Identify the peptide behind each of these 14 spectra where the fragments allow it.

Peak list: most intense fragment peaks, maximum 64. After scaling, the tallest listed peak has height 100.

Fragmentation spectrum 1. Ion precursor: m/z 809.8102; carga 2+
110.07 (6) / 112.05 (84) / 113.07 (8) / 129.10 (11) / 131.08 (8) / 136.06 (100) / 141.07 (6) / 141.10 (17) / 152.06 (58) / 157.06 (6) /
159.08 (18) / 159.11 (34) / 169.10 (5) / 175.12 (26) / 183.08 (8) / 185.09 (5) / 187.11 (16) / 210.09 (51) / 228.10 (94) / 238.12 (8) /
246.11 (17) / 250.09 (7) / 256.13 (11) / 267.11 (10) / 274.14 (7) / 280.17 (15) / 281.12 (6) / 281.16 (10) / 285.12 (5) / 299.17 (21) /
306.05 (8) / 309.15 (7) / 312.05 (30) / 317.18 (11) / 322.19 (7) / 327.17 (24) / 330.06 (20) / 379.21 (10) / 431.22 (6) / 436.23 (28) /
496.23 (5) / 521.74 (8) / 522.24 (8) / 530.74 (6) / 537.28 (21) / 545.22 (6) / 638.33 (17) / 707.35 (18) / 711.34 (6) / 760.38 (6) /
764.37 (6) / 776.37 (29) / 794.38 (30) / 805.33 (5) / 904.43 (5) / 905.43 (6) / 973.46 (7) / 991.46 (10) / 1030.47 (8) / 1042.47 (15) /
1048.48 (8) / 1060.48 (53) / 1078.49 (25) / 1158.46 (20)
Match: ASSVSS[+79.9663]QSS[+79.9663]TTGGFR (prob. 80%) or ASSVS[+79.9663]SQSS[+79.9663]TTGGFR (prob. 15%)
The fragments leave the site open.
Peak annotations for the leading candidate:
a2: 131.08
b2-H2O: 141.07
b2: 159.08
y1: 175.12
b3-H2O: 228.10
b3: 246.11
internal SSV-H2O: 256.13
internal SSV: 274.14
y2: 322.19
b4-H2O: 327.17
y3: 379.21
y4: 436.23
y5: 537.28
y10-H3PO4++: 545.22
y6: 638.33
y7-H3PO4: 707.35
y8-H3PO4: 794.38
y7: 805.33

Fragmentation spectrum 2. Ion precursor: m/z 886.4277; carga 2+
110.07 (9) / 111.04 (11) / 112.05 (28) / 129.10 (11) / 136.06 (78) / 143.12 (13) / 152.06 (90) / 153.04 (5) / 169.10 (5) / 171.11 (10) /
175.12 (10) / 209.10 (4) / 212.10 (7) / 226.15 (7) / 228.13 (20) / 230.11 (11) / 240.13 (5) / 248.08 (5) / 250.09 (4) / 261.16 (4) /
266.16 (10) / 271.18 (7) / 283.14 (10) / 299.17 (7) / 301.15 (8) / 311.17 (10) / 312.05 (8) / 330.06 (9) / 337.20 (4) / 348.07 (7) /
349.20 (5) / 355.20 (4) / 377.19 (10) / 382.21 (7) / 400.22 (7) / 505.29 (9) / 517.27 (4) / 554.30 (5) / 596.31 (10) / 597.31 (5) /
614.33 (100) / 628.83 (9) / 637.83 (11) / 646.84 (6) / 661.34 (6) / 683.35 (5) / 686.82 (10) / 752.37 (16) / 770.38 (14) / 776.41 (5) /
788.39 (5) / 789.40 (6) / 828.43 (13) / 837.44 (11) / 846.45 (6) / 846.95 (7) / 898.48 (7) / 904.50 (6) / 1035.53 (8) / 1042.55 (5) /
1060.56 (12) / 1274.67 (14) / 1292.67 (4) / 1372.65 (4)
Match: AVGATPAAHKSS[+79.9663]PPSASR (prob. 98%)
Modified residues: phosphorylation on S12; Precursor error: -0.3 ppm
Peak annotations:
H immonium: 110.07
a2: 143.12
internal PA: 169.10
b2: 171.11
y1: 175.12
internal AH: 209.10
internal GAT-H2O: 212.10
b3: 228.13
internal GAT: 230.11
internal PAA: 240.13
internal HK: 266.16
a4: 271.18
b4: 299.17
internal PAAH: 377.19
b5-H2O: 382.21
b5: 400.22
internal PAAHK: 505.29
y5: 517.27
y6-H2O: 596.31
y6: 614.33
y13-H3PO4++: 637.83
y7-H3PO4: 683.35
y13++: 686.82
y8-H3PO4: 770.38
b9: 776.41
prec-H3PO4++: 837.44
y9-H3PO4: 898.48
b10: 904.50
y10-H3PO4: 1035.53
b12-H3PO4: 1060.56
y13-H3PO4: 1274.67
y13: 1372.65

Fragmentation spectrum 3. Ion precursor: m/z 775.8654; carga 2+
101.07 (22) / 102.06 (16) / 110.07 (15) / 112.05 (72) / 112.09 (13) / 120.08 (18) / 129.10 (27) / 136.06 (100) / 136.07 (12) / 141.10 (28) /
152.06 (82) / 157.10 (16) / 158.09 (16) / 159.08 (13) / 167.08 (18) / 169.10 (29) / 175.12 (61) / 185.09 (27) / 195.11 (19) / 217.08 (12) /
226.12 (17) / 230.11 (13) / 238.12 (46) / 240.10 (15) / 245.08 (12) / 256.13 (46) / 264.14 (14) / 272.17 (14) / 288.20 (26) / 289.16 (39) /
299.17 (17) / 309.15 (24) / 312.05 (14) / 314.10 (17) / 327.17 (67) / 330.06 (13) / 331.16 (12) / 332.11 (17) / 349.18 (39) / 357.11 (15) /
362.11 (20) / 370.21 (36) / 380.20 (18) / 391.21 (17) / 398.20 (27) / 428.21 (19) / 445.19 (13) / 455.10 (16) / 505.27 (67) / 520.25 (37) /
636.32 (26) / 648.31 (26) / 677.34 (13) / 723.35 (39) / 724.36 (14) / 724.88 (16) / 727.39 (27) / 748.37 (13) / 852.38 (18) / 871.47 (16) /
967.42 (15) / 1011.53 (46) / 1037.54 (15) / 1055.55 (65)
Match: APSAAPSPAAS[+79.9663]STSLR (prob. 35%) or APSAAPSPAASS[+79.9663]TSLR (prob. 25%) or APSAAPSPAASSTS[+79.9663]LR (prob. 15%) or APSAAPS[+79.9663]PAASSTSLR (prob. 5%)
The fragments leave the site open.
Peak annotations for the leading candidate:
R-NH3 immonium: 112.09
a2: 141.10
y1-NH3: 158.09
b2: 169.10
y1: 175.12
internal SAA: 230.11
b3-H2O: 238.12
b3: 256.13
y2: 288.20
a4: 299.17
b4-H2O: 309.15
b4: 327.17
a5: 370.21
b5-H2O: 380.20
b5: 398.20
y13++: 648.31
y9-H3PO4: 871.47
y11-H3PO4: 1055.55

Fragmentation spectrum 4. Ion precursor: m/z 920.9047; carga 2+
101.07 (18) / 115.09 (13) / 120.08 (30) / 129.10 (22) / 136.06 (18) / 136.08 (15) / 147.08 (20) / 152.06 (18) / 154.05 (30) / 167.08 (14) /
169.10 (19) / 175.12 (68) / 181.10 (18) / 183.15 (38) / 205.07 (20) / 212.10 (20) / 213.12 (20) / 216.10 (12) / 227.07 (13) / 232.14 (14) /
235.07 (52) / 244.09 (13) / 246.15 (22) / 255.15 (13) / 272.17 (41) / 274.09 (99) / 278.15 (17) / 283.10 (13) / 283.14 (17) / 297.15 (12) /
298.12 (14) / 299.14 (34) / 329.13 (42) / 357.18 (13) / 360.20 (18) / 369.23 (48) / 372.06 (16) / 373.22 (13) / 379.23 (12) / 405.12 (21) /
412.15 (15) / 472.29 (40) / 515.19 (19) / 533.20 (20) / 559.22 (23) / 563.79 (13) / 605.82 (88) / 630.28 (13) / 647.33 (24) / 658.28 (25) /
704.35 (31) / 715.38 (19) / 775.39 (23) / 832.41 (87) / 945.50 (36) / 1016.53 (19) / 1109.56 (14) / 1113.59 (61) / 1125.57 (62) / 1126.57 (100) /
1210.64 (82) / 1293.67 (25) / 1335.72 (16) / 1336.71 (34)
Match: SM[+15.9949]TNT[+79.9663]PPALGAGGMVNAR (prob. 70%) or SM[+15.9949]T[+79.9663]NTPPALGAGGMVNAR (prob. 25%)
The fragments leave the site open.
Peak annotations for the leading candidate:
y1: 175.12
b2: 235.07
y3: 360.20
internal PPAL: 379.23
b5-H3PO4: 533.20
y13++: 605.82
y6: 647.33
y7: 704.35
y8: 775.39
y9: 832.41
y10: 945.50
y11: 1016.53
y12: 1113.59
y13: 1210.64
y14-H3PO4: 1293.67

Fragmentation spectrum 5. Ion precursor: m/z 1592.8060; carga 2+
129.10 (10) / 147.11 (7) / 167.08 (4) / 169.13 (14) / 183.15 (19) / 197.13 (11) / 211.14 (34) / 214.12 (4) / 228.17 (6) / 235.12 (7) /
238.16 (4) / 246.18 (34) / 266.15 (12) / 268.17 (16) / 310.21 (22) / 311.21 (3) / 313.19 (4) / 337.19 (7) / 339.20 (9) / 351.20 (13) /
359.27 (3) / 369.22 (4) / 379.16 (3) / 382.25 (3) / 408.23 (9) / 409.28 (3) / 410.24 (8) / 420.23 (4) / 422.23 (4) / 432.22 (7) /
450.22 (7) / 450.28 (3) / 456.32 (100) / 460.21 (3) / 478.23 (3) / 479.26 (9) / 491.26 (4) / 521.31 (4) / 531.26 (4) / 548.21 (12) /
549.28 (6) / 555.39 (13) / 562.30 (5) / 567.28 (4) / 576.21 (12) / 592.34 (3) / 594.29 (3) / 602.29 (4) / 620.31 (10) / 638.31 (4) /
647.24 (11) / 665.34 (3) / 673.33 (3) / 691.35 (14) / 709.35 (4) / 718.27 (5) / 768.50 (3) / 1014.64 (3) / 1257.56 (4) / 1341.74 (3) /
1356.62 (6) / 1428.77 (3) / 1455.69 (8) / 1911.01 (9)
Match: ETS[+79.9663]PVAAAPVATVPHTFSPDDFVNVVPIVK (prob. 75%) or ET[+79.9663]SPVAAAPVATVPHTFSPDDFVNVVPIVK (prob. 15%)
The fragments leave the site open.
Peak annotations for the leading candidate:
y1-H2O: 129.10
y1: 147.11
internal AAA: 214.12
y2-H2O: 228.17
y2: 246.18
internal PVA: 268.17
internal VPI: 310.21
internal VNV: 313.19
internal PVAA: 339.20
y3: 359.27
internal PVAT: 369.22
internal VVPI: 409.28
internal NVVP: 410.24
y4: 456.32
y5: 555.39
b6-H3PO4: 567.28
b5-H2O: 576.21
b7-H3PO4: 638.31
b6-H2O: 647.24
b8-H3PO4: 709.35
y7: 768.50
y9: 1014.64
b24-NH3++: 1257.56
y12: 1341.74
y13: 1428.77
y17: 1911.01

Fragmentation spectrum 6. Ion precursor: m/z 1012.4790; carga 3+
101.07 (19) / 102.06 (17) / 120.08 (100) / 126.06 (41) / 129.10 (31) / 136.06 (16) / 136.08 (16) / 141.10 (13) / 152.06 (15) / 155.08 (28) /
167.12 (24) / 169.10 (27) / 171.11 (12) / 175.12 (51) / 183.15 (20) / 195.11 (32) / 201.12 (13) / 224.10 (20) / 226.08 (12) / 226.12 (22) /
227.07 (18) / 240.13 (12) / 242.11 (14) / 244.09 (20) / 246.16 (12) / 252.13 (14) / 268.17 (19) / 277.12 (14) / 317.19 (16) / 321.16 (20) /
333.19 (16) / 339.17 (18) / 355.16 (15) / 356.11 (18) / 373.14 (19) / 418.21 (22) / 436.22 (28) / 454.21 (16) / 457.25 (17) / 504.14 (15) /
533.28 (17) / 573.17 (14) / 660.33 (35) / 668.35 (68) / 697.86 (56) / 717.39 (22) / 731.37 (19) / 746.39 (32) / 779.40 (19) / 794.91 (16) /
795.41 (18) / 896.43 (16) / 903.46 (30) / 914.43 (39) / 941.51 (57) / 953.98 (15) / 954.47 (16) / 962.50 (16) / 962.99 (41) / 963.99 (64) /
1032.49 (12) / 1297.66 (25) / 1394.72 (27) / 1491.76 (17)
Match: QGT[+79.9663]PGSVTGFPPPSGPPPPGMAPLAPTEGTR (prob. 60%) or QGTPGS[+79.9663]VTGFPPPSGPPPPGMAPLAPTEGTR (prob. 20%) or QGTPGSVT[+79.9663]GFPPPSGPPPPGMAPLAPTEGTR (prob. 10%)
The fragments leave the site open.
Peak annotations for the leading candidate:
a1: 101.07
E immonium: 102.06
F immonium: 120.08
y1: 175.12
internal PGS-H2O: 224.10
internal PGS: 242.11
internal GPP: 252.13
y3: 333.19
internal PPSG: 339.17
internal PPPSG: 436.22
internal PPGMA: 454.21
internal PPPSGP: 533.28
y6: 660.33
y14++: 697.86
y7: 731.37
y15++: 746.39
y16++: 794.91
y16++ isotope: 795.41
b10-H3PO4: 914.43
y9: 941.51
y20++: 963.99
y13: 1297.66
y14: 1394.72
y15: 1491.76

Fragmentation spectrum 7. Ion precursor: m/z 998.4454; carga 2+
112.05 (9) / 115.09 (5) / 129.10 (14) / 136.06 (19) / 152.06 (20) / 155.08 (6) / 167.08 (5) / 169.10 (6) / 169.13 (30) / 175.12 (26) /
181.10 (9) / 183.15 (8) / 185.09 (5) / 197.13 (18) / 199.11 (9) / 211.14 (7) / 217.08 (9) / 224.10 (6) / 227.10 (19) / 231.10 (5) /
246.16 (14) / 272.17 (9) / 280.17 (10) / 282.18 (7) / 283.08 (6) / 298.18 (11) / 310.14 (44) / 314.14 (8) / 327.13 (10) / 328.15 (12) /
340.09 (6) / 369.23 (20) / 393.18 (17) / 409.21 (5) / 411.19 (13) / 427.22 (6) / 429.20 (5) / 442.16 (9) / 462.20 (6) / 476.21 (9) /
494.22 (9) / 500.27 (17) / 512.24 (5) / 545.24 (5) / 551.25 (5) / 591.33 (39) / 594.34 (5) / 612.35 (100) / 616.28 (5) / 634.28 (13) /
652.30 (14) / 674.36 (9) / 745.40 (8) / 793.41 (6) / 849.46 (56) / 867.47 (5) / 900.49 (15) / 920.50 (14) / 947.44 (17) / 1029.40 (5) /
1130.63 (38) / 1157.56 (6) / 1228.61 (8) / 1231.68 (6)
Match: AST[+79.9663]PETTPLAPAS[+79.9663]PPATAR (prob. 60%) or AS[+79.9663]TPETTPLAPAS[+79.9663]PPATAR (prob. 25%)
The fragments leave the site open.
Peak annotations for the leading candidate:
y1: 175.12
y2: 246.16
internal PLA: 282.18
internal PET-H2O: 310.14
internal PET: 328.15
b3: 340.09
internal PETT: 429.20
y6-H2O: 594.34
y6: 612.35
y9-H3PO4: 849.46
y10-H3PO4: 920.50
y9: 947.44
y12-H3PO4: 1130.63
y12: 1228.61
y13-H3PO4: 1231.68

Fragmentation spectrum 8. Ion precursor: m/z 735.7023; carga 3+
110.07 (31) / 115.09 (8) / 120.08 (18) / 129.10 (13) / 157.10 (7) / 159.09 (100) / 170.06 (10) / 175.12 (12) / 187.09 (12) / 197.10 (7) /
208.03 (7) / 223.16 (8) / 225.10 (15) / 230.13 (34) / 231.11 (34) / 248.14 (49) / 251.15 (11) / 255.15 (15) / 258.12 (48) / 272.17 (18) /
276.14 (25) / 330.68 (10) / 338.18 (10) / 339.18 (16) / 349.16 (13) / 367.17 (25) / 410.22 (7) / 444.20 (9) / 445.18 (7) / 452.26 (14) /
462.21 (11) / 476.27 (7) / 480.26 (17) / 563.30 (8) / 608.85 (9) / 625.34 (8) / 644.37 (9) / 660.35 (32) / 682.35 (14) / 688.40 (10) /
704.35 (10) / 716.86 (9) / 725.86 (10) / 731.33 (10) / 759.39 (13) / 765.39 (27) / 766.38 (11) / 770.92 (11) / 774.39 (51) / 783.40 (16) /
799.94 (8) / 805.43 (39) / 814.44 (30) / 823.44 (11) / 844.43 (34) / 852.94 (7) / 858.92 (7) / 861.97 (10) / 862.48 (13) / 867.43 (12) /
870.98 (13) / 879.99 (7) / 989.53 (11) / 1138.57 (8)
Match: AASHLSS[+79.9663]PSAPLPQRPQQPR (prob. 50%) or AASHLSSPS[+79.9663]APLPQRPQQPR (prob. 40%)
The fragments leave the site open.
Peak annotations for the leading candidate:
H immonium: 110.07
a2: 115.09
y1: 175.12
y2-NH3: 255.15
y2: 272.17
internal SHL: 338.18
a4: 339.18
b4-H2O: 349.16
b4: 367.17
a5: 452.26
b5: 480.26
y10++: 608.85
y5: 625.34
y11++: 644.37
y14-H3PO4++: 770.92
y15-H3PO4++: 814.44
y16-H3PO4++: 870.98
y8-NH3: 989.53

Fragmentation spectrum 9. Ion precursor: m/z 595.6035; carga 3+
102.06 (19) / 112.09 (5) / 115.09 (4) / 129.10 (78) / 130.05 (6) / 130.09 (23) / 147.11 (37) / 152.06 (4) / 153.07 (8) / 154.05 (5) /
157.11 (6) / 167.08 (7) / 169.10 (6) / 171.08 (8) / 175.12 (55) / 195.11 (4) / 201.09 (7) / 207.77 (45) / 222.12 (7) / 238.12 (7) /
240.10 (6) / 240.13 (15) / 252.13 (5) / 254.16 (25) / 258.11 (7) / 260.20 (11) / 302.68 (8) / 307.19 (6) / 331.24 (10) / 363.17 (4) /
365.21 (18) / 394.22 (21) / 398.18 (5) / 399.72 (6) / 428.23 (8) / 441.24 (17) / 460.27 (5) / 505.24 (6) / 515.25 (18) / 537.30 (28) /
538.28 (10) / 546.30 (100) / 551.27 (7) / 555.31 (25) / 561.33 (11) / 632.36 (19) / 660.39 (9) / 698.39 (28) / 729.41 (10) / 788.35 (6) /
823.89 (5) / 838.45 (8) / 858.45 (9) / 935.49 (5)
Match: KEEGAEGSTS[+79.9663]PATEALK (prob. 80%) or KEEGAEGST[+79.9663]SPATEALK (prob. 10%) or KEEGAEGS[+79.9663]TSPATEALK (prob. 5%)
The fragments leave the site open.
Peak annotations for the leading candidate:
E immonium: 102.06
y1-H2O: 129.10
y1-NH3: 130.09
y1: 147.11
internal EGA-H2O: 240.10
b2-H2O: 240.13
internal EGA: 258.11
y2: 260.20
y3: 331.24
y7++: 365.21
y8-H3PO4++: 399.72
y4: 460.27
b5: 515.25
y5: 561.33
y6: 632.36
y7: 729.41
b8: 788.35

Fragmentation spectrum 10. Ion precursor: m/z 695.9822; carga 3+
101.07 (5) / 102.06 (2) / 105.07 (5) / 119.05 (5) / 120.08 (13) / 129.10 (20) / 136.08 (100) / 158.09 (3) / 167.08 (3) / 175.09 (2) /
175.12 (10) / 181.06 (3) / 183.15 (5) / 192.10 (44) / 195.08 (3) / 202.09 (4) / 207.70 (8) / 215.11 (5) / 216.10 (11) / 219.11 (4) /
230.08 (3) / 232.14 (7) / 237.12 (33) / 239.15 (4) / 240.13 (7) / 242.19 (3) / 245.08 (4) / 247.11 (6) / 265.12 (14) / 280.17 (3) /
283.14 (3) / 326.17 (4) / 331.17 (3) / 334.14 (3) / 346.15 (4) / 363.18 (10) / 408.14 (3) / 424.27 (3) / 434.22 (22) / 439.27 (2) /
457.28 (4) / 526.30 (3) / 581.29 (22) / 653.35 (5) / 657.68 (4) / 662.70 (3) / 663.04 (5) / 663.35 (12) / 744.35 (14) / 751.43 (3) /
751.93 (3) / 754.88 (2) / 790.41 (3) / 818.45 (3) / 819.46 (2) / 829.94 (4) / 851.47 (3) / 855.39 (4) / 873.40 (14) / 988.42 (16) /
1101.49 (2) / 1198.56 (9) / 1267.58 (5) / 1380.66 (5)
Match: YTSQKLS[+79.9663]PLDEYFAMGR (prob. 99%)
Modified residues: phosphorylation on S7; Precursor error: -1.5 ppm
Peak annotations:
Q immonium: 101.07
E immonium: 102.06
F immonium: 120.08
Y immonium: 136.08
y1-NH3: 158.09
y1: 175.12
y2-NH3: 215.11
internal SQ: 216.10
internal FA: 219.11
y2: 232.14
a2: 237.12
internal KL: 242.19
internal DE: 245.08
b2-H2O: 247.11
b2: 265.12
internal PLD: 326.17
b3-H2O: 334.14
y3-NH3: 346.15
y3: 363.18
internal DEY: 408.14
y4: 434.22
internal SQKL: 457.28
y5: 581.29
y6: 744.35
y13-H3PO4++: 754.88
b7-H3PO4: 790.41
y7-H2O: 855.39
y7: 873.40
y8: 988.42
y9: 1101.49
y10: 1198.56
y11-H3PO4: 1267.58
y12-H3PO4: 1380.66

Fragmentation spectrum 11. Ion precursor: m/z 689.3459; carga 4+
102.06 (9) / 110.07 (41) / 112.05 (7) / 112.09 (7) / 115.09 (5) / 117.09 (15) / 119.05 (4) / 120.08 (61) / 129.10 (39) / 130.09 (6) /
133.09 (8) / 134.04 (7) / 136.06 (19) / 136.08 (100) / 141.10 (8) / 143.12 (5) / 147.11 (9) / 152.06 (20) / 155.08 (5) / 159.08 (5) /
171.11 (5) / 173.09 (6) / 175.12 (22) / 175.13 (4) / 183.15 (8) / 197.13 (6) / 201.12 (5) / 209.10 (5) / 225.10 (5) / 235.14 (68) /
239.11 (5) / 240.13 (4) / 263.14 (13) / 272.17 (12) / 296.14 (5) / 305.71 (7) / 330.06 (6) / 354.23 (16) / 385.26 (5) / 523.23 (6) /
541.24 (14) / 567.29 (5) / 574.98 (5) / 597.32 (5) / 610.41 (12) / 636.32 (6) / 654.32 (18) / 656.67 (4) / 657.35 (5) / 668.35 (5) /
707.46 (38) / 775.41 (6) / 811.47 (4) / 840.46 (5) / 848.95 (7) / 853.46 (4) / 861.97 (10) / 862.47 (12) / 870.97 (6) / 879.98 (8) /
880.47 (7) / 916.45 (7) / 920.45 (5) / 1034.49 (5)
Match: YVSGTSHALPPT[+79.9663]NTHTTTTPPKLPR (prob. 25%) or YVSGTSHALPPTNT[+79.9663]HTTTTPPKLPR (prob. 10%) or YVSGTSHALPPTNTHT[+79.9663]TTTPPKLPR (prob. 10%) or YVSGTSHALPPTNTHTTTT[+79.9663]PPKLPR (prob. 10%)
The fragments leave the site open.
Peak annotations for the leading candidate:
H immonium: 110.07
R-NH3 immonium: 112.09
Y immonium: 136.08
internal GT: 159.08
y1: 175.12
internal HA: 209.10
internal SH: 225.10
a2: 235.14
internal TH: 239.11
b2: 263.14
y2: 272.17
internal SHA: 296.14
y5++: 305.71
y6++: 354.23
y3: 385.26
y5: 610.41
b13-H3PO4++: 654.32
y6: 707.46
y16-H3PO4++: 870.97
b9: 916.45

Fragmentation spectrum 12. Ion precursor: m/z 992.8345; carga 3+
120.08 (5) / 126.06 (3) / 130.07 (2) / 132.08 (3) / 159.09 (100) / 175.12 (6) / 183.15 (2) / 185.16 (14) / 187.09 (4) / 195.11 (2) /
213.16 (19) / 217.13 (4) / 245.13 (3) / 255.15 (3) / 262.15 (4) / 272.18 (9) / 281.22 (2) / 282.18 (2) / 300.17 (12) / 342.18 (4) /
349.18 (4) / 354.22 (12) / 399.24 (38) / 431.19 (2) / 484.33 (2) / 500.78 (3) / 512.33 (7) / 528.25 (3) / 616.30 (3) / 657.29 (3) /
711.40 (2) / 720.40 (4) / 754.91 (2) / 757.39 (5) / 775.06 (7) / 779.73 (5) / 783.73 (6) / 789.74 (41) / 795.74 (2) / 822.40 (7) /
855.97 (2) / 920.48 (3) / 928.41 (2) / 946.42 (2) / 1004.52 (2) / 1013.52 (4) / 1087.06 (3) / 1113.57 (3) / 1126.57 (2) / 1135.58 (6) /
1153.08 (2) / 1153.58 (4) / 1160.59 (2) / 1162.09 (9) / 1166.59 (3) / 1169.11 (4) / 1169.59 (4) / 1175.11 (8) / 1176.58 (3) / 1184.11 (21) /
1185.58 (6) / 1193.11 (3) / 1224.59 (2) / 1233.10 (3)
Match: VLWLPPFGEETTS[+79.9663]PVAATPIRPSTSSR (prob. 60%) or VLWLPPFGEETTSPVAAT[+79.9663]PIRPSTSSR (prob. 30%)
The fragments leave the site open.
Peak annotations for the leading candidate:
F immonium: 120.08
W immonium: 159.09
y1: 175.12
a2: 185.16
internal PP: 195.11
b2: 213.16
internal PF-CO: 217.13
internal PF: 245.13
y2: 262.15
internal LW-CO: 272.18
internal LW: 300.17
internal PPF: 342.18
y3: 349.18
b3: 399.24
internal PFGE: 431.19
a4: 484.33
y9++: 500.78
b4: 512.33
internal PPFGE: 528.25
y6-H2O: 616.30
internal PPFGEE: 657.29
y14-H2O++: 711.40
y14++: 720.40
y15-H3PO4++: 754.91
y17-H3PO4++: 855.97
y20-H3PO4++: 1013.52
y21-H3PO4++: 1087.06
y22-H3PO4++: 1135.58
y23-H3PO4++: 1184.11
y23-NH3++: 1224.59

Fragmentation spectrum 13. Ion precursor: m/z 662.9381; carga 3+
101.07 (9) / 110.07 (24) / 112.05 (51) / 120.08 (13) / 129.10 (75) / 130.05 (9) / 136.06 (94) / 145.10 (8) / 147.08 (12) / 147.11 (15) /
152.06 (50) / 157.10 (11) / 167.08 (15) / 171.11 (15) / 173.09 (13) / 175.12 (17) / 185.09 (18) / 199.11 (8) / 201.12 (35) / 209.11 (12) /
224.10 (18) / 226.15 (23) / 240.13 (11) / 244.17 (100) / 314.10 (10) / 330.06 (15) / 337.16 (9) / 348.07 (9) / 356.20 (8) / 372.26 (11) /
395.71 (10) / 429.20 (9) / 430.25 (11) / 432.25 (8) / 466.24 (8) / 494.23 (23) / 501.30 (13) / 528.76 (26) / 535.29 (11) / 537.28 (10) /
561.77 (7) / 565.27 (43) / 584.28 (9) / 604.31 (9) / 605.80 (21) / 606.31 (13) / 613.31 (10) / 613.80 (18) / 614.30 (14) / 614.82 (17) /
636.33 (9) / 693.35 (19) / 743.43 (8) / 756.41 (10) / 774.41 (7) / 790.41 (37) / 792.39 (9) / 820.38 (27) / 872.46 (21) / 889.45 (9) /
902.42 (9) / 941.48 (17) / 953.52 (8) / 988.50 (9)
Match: DIQHAPGS[+79.9663]NPS[+79.9663]SGFSTPK (prob. 50%) or DIQHAPGS[+79.9663]NPSS[+79.9663]GFSTPK (prob. 35%)
The fragments leave the site open.
Peak annotations for the leading candidate:
Q immonium: 101.07
H immonium: 110.07
F immonium: 120.08
y1-H2O: 129.10
y1: 147.11
a2: 201.12
y2-H2O: 226.15
y2: 244.17
internal QHA: 337.16
y4: 432.25
a4: 466.24
b4: 494.23
a5: 537.28
b5: 565.27
y6: 636.33
y8-H3PO4: 792.39
y9-H3PO4: 889.45
b9-H3PO4: 902.42

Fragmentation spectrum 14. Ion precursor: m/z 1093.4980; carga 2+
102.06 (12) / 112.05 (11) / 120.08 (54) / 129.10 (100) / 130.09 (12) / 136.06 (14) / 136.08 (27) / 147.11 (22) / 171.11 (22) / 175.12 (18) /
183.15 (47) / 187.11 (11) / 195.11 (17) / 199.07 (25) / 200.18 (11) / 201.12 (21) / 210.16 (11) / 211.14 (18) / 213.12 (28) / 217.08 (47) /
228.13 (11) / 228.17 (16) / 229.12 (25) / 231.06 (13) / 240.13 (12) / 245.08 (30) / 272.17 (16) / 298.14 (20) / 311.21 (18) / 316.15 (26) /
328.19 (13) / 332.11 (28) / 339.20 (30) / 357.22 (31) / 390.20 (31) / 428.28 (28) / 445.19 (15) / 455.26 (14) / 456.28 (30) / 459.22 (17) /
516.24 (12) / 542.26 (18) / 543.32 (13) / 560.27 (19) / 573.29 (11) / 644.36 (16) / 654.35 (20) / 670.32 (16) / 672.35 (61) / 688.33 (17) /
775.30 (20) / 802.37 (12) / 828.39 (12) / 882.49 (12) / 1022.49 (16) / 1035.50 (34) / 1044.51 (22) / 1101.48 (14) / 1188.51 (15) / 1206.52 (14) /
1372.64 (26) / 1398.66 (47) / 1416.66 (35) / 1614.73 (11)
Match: KVEVSEPLSGSESAGATS[+79.9663]GGEK (prob. 90%) or KVEVSEPLSGSESAGAT[+79.9663]SGGEK (prob. 5%)
The fragments leave the site open.
Modified residues: phosphorylation on S18; Precursor error: +1.2 ppm
Peak annotations for the leading candidate:
E immonium: 102.06
y1-H2O: 129.10
y1-NH3: 130.09
y1: 147.11
a2: 200.18
b2-H2O: 210.16
b2-NH3: 211.14
b2: 228.17
y3-NH3: 316.15
b3-H2O: 339.20
b3: 357.22
y4: 390.20
a4: 428.28
internal EVSE: 445.19
b4: 456.28
y5-H3PO4: 459.22
b5: 543.32
y6-H3PO4: 560.27
a6: 644.36
b6-H2O: 654.35
b6: 672.35
y8-H3PO4: 688.33
b8: 882.49
prec-H3PO4++: 1044.51
y14-H3PO4: 1206.52
y16-H3PO4: 1416.66

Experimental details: The specimen is from Neurospora crassa. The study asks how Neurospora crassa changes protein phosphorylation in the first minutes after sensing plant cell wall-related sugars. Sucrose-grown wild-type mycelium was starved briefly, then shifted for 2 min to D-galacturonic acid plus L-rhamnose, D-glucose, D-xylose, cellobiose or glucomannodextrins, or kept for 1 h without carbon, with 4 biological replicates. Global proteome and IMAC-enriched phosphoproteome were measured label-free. The digest was prepared with trypsin. Instrument for these spectra: Q Exactive.